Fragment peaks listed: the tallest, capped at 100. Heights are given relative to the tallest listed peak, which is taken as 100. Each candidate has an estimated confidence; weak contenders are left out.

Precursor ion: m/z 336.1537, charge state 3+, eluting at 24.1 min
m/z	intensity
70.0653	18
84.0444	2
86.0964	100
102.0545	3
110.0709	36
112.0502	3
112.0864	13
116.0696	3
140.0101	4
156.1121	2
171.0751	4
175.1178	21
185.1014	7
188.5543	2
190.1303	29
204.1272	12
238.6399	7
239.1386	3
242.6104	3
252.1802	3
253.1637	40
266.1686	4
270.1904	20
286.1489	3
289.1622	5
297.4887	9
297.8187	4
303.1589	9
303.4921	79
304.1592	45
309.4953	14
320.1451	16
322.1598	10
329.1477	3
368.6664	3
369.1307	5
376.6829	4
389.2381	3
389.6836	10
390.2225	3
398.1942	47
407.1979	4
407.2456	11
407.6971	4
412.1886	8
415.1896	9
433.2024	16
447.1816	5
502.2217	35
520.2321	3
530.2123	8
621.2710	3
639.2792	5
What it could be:
  IRHS(+79.97)EER, 0.99
Molecular formula: C37H64N15O16P | Monoisotopic mass: 1005.4393 Da | Matched intensity: 76% | Backbone bonds with an ion: 6 of 6 | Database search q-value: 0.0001 | Source protein: Secretogranin-1 (Chgb, O35314) | Species: Rattus norvegicus | Precursor neutral mass: 1005.439 Da
Peak labels:
| m/z | ion |
|---|---|
| 175.1178 | y1 |
| 304.1592 | y2 |
| 433.2024 | y3 |
| 369.1307 | y5++ |
| 447.1816 | y6++ |
| 270.1904 | b2 |
| 407.2456 | b3 |
| 204.1272 | b3++ |
| 286.1489 | y2-H2O |
| 415.1896 | y3-H2O |
| 502.2217 | y4-H3PO4 |
| 639.2792 | y5-H3PO4 |
| 320.1451 | y5-H3PO4++ |
| 398.1942 | y6-H3PO4++ |
| 252.1802 | b2-H2O |
| 253.1637 | b2-NH3 |
| 389.2381 | b3-H2O |
| 390.2225 | b3-NH3 |
| 238.6399 | b4-H3PO4++ |
| 303.1589 | b5-H3PO4++ |
| 303.4921 | parent-H3PO4+++ |
| 84.0444 | imm. E-H2O |
| 86.0964 | imm. L/I |
| 102.0545 | imm. E |
| 110.0709 | imm. H |
| 112.0864 | imm. R-NH3 |

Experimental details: The study covers Macaca mulatta and Rattus norvegicus. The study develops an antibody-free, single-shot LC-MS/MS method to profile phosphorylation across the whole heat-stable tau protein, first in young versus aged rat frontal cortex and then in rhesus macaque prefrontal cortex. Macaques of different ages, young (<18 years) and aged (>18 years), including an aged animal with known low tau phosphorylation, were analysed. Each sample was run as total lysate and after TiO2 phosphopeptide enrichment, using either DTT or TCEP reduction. Digestion was done with trypsin. The experiment used Q Exactive as its mass spectrometer.